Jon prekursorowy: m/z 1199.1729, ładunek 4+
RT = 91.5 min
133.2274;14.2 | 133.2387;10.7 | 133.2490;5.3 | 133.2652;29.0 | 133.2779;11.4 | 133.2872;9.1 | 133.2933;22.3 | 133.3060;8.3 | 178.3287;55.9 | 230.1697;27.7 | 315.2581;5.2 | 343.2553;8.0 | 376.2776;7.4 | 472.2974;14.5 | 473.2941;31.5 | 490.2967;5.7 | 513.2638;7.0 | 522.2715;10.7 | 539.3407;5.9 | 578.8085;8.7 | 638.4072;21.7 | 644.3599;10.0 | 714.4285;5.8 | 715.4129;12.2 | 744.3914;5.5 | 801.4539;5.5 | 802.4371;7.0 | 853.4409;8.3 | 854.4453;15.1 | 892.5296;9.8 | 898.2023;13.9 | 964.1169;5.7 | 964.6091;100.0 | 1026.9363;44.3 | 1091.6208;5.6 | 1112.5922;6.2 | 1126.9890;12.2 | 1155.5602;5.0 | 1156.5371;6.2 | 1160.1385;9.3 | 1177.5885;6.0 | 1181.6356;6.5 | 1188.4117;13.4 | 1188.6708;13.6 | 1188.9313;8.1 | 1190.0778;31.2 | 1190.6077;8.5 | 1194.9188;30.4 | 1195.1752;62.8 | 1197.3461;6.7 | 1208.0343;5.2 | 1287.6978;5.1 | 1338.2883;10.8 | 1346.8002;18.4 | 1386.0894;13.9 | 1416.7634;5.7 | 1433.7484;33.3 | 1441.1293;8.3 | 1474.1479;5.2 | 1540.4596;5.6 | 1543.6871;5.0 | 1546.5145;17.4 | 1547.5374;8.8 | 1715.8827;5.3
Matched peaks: 376.28 -> y1 +K[+229.1629]; 539.34 -> y2 +Y; 638.41 -> y3 +V; 1091.62 -> y7; 964.61 -> y12++; 1346.80 -> y19++; 898.20 -> y19+++; 1026.94 -> y22+++ +C[+57.0215]IL; 1441.13 -> y35+++; 473.29 -> b2 +K[+229.1629]D; 644.36 -> b4 +GN; 802.44 -> b6 +AS; 1287.70 -> b11; 1416.76 -> b12 +E; 744.39 -> b13++ +A; 1715.88 -> b15 +LD; 1433.75 -> b25++; 1197.35 -> b29+++; 1386.09 -> b34+++; 1338.29 -> y19-NH3++; 522.27 -> b9-H2O++; 578.81 -> b10-H2O++; 1190.61 -> b21-NH3++; 1194.92 -> prec-NH3++++; 230.17 -> intact tag; 1195.18 -> prec-NH3++++ M+1
Best candidate: K[+229.1629]DGNASGTTLLEALDC[+57.0215]ILPPTRPTDK[+229.1629]PLRLPLQDVYK[+229.1629] - 80% / [+229.1629]-KDGNASGTTLLEALDC[+57.0215]ILPPTRPTDK[+229.1629]PLRLPLQDVYK[+229.1629] - 10%
The site of the modification is ambiguous.
Observed mass: 4792.662 Da

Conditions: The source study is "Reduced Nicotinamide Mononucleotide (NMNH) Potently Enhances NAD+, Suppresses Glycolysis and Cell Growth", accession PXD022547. The sample was taken from Homo sapiens. The study tests whether reduced nicotinamide mononucleotide (NMNH) raises NAD+ and NADH more strongly than NMN and how it affects glycolysis, the TCA cycle and cell growth. Proteomics of human cultured cells treated with NMNH or control used TMT sixplex labelling, so each run holds a mix of conditions, apparently split into HPLC fractions. Sample conditions: material: cultured cells. The digest was prepared with trypsin. Spectra were recorded on Orbitrap Fusion Lumos using HCD fragmentation.